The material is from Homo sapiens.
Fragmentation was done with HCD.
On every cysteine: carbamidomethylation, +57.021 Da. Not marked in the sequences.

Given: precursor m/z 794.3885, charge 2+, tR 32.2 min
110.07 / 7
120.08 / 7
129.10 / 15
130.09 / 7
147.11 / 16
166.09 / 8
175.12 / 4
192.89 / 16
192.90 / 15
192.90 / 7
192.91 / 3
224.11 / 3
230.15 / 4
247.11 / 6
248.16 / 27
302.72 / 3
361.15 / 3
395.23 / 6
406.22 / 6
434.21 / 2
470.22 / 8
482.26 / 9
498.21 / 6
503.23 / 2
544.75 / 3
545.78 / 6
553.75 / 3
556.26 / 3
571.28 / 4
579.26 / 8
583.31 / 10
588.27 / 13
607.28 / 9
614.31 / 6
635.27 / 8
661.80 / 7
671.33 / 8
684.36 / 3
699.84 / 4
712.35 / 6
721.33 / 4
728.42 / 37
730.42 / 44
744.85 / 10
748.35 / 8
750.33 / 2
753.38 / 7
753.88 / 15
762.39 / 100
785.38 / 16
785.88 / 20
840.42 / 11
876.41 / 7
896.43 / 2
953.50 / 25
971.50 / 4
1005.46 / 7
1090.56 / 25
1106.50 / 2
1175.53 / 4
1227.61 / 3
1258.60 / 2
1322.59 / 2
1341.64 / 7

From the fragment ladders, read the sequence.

Neutral mass 1586.762 Da (precursor m/z 794.3885, 2+).

Reading the y ions from the C-terminus, with water plus a proton (19.018) as the start:
y1 147.11: +128.09 = K
y2 248.16: +101.05 = T
y3 395.23: +147.07 = F
y4 482.26: +87.03 = S
y5 583.31: +101.05 = T
y6 712.35: +129.04 = E
y7 840.42: +128.07 = Q
y8 953.50: +113.08 = L/I
y9 1090.56: +137.06 = H
y10 1227.61: +137.05 = H
y11 1341.64: +114.03 = N
Remaining mass between the last y ion and MH+: 246.13 = a gap that could be F + V

Take a proton (1.007) as the start and read the b series from the N-terminus:
b2 247.11: +246.10 = a gap that could be M(+15.99) + V
b3 361.15: +114.04 = N
b4 498.21: +137.06 = H
b5 635.27: +137.06 = H
b6 748.35: +113.08 = L/I
b7 876.41: +128.06 = Q
b8 1005.46: +129.05 = E
b9 1106.50: +101.04 = T

Together the steps give [246.10 Da]NHHLQETSFTK, with each open stretch written as its mass. L is written for L/I.

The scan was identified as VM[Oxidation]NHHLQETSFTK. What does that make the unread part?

246.10: VM[Oxidation], 246.104 by calculation
The whole peptide comes to 1586.751 Da, against 1586.762 measured.

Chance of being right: 0.99
Explained peaks: 110.07 -> immonium H, 120.08 -> immonium F, 129.10 -> y1-H2O, 130.09 -> y1-NH3, 147.11 -> y1, 230.15 -> y2-H2O, 247.11 -> b2, 248.16 -> y2, 361.15 -> b3, 395.23 -> y3, 434.21 -> b4-CH4SO, 470.22 -> a4, 482.26 -> y4, 498.21 -> b4, 503.23 -> b8++, 544.75 -> b9-H2O++, 545.78 -> y9++, 553.75 -> b9++, 571.28 -> b5-CH4SO, 583.31 -> y5, 588.27 -> b10-H2O++, 607.28 -> a5, 614.31 -> y10++, 635.27 -> b5, 661.80 -> b11-H2O++, 671.33 -> y11++, 684.36 -> b6-CH4SO, 712.35 -> y6, 721.33 -> b12++, 744.85 -> y12++, 748.35 -> b6, 762.39 -> p-CH4SO++, 785.38 -> p-H2O++, 785.88 -> p-NH3++, 840.42 -> y7, 876.41 -> b7, 953.50 -> y8, 1005.46 -> b8, 1090.56 -> y9, 1106.50 -> b9, 1175.53 -> b10-H2O, 1227.61 -> y10, 1322.59 -> b11-H2O, 1341.64 -> y11